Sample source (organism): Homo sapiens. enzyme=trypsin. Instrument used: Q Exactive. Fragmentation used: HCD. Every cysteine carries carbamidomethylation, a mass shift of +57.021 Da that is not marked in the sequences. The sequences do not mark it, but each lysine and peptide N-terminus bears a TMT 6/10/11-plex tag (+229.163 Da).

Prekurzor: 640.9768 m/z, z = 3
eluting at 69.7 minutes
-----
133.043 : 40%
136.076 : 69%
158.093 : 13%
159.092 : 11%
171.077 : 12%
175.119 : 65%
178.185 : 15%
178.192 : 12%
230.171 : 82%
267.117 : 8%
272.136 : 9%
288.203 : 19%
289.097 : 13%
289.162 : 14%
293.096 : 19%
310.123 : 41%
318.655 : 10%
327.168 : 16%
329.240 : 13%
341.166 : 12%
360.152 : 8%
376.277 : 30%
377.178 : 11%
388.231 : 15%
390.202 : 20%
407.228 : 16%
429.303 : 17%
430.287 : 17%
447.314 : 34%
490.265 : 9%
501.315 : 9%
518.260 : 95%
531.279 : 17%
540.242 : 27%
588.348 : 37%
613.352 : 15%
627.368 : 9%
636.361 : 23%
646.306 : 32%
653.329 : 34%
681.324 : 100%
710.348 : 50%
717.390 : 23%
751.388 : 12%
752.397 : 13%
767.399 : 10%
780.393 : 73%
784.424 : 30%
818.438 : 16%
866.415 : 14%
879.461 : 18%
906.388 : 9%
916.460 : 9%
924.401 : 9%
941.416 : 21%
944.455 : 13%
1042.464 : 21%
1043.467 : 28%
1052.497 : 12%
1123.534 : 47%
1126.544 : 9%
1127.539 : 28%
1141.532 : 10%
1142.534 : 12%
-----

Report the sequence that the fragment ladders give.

Precursor neutral mass is 1919.909 Da (m/z 640.9768, charge state 3+).

y ladder as read from the C-terminus, with water plus a proton (19.018) as the base:
y1 175.119: +156.101 = R
y3 377.178: +202.059 = tentatively A + M, or D + S, order unknown
y4 540.242: +163.064 = Y
y5 653.329: +113.087 = L/I
y6 710.348: +57.019 = G
y8 941.416: +231.068 = tentatively A + C(+57.02), order unknown
y9 1042.464: +101.048 = T
y10 1141.532: +99.068 = V
MH+ exceeds the last y ion by 779.38, corresponding to a gap, left open

b series (read from the N-terminus; start 1.007, a proton):
b1 390.202: +389.195 = C(+57.02) with the terminal +229.16
b2 518.260: +128.058 = Q
b3 681.324: +163.064 = Y
b4 780.393: +99.069 = V
b5 879.461: +99.068 = V

The steps fix CQYVVT[gap 231.068]GLY[gap 202.059]R, where a mass stands for residues that they leave open. L = Leu or Ile.

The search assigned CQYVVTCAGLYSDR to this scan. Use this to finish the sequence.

231.068 Da is C[Carbamidomethyl]A, whose residues add up to 231.068.
202.059 Da is SD, whose residues add up to 202.059.
Whole peptide: calculated 1919.907 Da, measured 1919.909.

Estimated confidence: 0.99
Annotation: immonium C(cam) (133.043); immonium Y (136.076); y1-NH3 (158.093); y1 (175.119); tag ion (230.171); y2-H2O (272.136); internal-CAG (289.097); y5-NH3²⁺ (318.655); y5²⁺ (327.168); y3-NH3 (360.152); y3 (377.178); b1 (390.202); a2 (490.265); b2 (518.260); y4 (540.242); y5 (653.329); b3 (681.324); y6 (710.348); a4 (752.397); b4 (780.393); b5 (879.461); y8 (941.416); y9 (1042.464); y9+i (1043.467); y10 (1141.532); y10+i (1142.534)